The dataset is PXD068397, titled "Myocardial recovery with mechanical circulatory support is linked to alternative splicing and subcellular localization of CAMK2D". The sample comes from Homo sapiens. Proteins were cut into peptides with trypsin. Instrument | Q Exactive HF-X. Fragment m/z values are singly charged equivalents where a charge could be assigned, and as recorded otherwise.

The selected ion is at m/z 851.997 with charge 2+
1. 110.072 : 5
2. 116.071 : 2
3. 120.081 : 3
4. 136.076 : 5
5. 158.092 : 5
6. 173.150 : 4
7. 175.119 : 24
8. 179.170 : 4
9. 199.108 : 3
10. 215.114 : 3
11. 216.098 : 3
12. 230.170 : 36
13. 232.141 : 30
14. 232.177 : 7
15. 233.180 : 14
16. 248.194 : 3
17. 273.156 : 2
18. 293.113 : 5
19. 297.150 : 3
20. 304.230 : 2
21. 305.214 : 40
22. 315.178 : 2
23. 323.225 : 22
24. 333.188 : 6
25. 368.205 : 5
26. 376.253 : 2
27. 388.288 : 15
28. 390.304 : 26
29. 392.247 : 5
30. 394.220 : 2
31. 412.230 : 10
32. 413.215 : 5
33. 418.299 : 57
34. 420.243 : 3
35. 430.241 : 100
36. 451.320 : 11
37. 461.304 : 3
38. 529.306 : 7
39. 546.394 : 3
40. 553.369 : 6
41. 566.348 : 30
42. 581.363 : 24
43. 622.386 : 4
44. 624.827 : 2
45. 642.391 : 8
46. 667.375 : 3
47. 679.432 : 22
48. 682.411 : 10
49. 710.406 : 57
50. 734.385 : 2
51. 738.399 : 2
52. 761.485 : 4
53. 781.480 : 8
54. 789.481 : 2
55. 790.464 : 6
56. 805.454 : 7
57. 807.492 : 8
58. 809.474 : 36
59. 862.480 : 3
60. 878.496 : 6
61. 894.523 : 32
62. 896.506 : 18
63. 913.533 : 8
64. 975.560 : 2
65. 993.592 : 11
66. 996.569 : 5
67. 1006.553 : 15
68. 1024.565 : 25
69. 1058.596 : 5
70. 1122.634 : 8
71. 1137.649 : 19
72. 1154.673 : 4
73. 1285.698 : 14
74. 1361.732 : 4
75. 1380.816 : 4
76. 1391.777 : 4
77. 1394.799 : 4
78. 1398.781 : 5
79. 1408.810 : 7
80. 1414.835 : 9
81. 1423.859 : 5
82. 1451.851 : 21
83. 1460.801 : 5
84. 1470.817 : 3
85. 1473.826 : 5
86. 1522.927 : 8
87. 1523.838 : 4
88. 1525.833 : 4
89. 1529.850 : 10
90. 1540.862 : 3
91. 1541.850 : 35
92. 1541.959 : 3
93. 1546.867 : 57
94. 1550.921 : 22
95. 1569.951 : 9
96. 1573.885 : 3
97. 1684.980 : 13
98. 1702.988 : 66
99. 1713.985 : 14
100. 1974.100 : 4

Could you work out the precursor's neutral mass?
1701.979 Da, the result of (m/z minus 1.00728) times 2.

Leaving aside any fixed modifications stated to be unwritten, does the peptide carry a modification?
Yes. What should be reported: a TMTpro tag on the N-terminus and a TMTpro tag on K8.

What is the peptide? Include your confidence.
{"[+304.2071]-LYEVSQLK[+304.2071]D": "very strong"}

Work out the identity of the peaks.
136.08 (immonium Y), 305.21 (cleaved tag), 390.30 (a1), 418.30 (b1), 553.37 (a2), 566.35 (y2), 581.36 (b2), 679.43 (y3), 682.41 (a3), 710.41 (b3), 761.49 (SQLK[+304.2071] internal), 781.48 (a4), 789.48 (y4-H2O), 790.46 (y4-NH3), 807.49 (y4), 809.47 (b4), 878.50 (b5-H2O), 894.52 (y5), 896.51 (b5), 993.59 (y6), 996.57 (a6), 1006.55 (b6-H2O), 1024.57 (b6), 1122.63 (y7), 1137.65 (b7), 1285.70 (y8), 1541.96 (a8), 1569.95 (b8), 1702.99 (parent)

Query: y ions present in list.
y2, y3, y4, y5, y6, y7 and y8.

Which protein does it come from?
Cytosolic non-specific dipeptidase (CNDP2, Q96KP4), residues 467 to 475.